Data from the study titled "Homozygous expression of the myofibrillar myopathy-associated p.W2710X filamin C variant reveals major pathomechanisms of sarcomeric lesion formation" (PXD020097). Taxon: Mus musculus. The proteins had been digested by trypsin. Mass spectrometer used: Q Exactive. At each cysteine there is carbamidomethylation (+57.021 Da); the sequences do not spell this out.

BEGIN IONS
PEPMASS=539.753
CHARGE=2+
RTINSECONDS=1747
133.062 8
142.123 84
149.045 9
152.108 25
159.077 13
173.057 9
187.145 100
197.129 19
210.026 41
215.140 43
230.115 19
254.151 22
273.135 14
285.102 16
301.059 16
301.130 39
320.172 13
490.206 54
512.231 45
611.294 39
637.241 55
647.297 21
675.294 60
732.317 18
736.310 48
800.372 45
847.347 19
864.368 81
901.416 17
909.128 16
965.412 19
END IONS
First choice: LTGAVM(+15.99)HYGN [fairly high, 95%]
Chemical formula: C46H71N13O15S
Calculated mass: 1077.4913 Da
Matched intensity: 62%
Bond coverage: 6 of 9
Neutral mass: 1077.491 Da
Order taken from the database: G3-A4, H7-G9
Peak annotations:
187.15  a2
864.37  y8
637.24  y5
490.21  y4
736.31  y6
800.37  y8-CH4SO
215.14  b2
301.13  internal-HY
254.15  b3-H2O
197.13  b2-H2O
965.41  y9
230.12  internal-TGA
847.35  y8-NH3
901.42  y9-CH4SO
285.10  internal-M(+15.99)H
273.14  internal-HY-CO
159.08  internal-TG
173.06  y2-NH3
133.06  y1